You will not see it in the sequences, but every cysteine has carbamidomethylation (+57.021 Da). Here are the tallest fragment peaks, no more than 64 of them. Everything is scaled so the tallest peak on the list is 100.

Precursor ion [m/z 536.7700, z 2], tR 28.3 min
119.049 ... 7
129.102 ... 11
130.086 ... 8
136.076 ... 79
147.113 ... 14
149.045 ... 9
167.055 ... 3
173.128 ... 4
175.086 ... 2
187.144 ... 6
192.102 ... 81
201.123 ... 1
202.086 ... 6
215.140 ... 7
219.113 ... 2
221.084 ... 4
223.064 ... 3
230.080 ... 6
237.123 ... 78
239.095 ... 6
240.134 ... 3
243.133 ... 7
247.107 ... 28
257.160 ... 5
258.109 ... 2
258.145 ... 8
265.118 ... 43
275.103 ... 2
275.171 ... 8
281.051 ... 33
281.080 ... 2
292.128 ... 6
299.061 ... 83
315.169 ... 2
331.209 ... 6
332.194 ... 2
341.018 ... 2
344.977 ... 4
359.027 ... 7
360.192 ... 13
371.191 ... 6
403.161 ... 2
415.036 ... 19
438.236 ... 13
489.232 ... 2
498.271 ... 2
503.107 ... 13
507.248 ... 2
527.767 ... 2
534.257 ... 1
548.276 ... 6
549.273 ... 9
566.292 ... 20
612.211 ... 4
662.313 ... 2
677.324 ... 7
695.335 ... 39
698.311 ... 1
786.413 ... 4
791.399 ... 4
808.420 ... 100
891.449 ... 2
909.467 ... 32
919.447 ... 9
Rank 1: YTLEQYQK
Est. probability: 0.99
Modifications: none; Molecular formula: C49H73N11O16; Calculated mass: 1071.5237 Da; Mass error: +1.7 ppm; Matched intensity: 61%; Bonds covered: 7 of 7; Protein match: Glutamyl aminopeptidase (ENPEP, Q07075); Protein positions: 802-809; Precursor neutral mass: 1071.525 Da; Order not shown by the fragments: none
Matched peaks: 129.102 is y(1)-H2O | 130.086 is y(1)-NH3 | 136.076 is immonium Y | 147.113 is y(1) | 187.144 is TL-CO internal | 215.140 is TL internal | 237.123 is a(2) | 243.133 is LE internal | 247.107 is b(2)-H2O | 257.160 is y(2)-H2O | 258.109 is EQ internal | 258.145 is y(2)-NH3 | 265.118 is b(2) | 275.171 is y(2) | 292.128 is QY internal | 360.192 is b(3)-H2O | 371.191 is LEQ internal | 438.236 is y(3) | 489.232 is b(4)-H2O | 507.248 is b(4) | 527.767 is parent-H2O^2 | 534.257 is LEQY internal | 566.292 is y(4) | 677.324 is y(5)-H2O | 695.335 is y(5) | 791.399 is y(6)-NH3 | 808.420 is y(6) | 891.449 is y(7)-H2O | 909.467 is y(7)

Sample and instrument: Taxonomy: Homo sapiens. The spectra were recorded with HCD fragmentation.